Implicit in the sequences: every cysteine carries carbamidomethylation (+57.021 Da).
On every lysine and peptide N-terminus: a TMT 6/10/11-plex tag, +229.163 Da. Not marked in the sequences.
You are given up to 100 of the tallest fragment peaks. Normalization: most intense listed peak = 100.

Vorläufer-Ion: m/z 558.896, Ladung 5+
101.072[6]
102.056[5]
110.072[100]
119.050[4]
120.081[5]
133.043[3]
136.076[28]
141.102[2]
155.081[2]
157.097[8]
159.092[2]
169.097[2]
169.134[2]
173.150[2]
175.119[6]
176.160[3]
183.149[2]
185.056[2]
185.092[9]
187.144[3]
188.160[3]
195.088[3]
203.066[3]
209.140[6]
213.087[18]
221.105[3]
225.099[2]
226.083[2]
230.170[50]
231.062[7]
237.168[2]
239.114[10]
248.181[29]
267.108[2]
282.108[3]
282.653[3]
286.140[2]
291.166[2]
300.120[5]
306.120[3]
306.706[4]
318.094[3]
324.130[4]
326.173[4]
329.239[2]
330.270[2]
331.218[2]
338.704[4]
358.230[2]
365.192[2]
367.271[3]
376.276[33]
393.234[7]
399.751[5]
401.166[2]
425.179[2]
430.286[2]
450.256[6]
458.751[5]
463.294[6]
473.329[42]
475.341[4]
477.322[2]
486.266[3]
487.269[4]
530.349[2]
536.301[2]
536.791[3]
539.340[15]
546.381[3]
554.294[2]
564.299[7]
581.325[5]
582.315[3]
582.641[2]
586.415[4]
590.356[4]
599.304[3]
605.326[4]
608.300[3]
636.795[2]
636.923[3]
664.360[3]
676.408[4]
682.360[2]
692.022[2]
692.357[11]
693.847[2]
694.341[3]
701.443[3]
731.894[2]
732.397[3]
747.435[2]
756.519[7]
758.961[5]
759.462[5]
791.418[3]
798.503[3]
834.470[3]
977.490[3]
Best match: YGNQVGEHTLGPVHTHSAHYK
Assignment confidence: 99%
Could also be: none
Molecular formula: C119[13C]8H190N34[15N]2O35 | Explained intensity: 49% | Bond coverage: 16 of 20 | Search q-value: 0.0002 | Order not fixed by the main ion series: G6-E7, H8-T9, G11-V13
Peak annotations: {"imm Q": 101.072, "imm E": 102.056, "imm H": 110.072, "imm Y": 136.076, "intact tag": 230.170, "internal VGE": 286.140, "internal GEH-18": 306.120, "internal GEH": 324.130, "y3^2+": 338.704, "y1": 376.276, "b1": 393.234, "internal GEHT": 425.179, "b2": 450.256, "y6^2+": 486.266, "a3": 536.301, "y7^2+": 536.791, "y2": 539.340, "b3": 564.299, "y8^2+": 605.326, "b9^2+": 608.300, "a4": 664.360, "b4": 692.357, "y11^2+": 731.894, "y11^2+ isotope": 732.397, "y4": 747.435, "b5": 791.418, "y5": 834.470, "b7": 977.490}

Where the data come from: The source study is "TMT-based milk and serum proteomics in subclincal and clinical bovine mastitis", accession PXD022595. Source organism: Bos taurus. Sample conditions: material: serum. The peptides result from digestion with trypsin. Spectrometer: Q Exactive.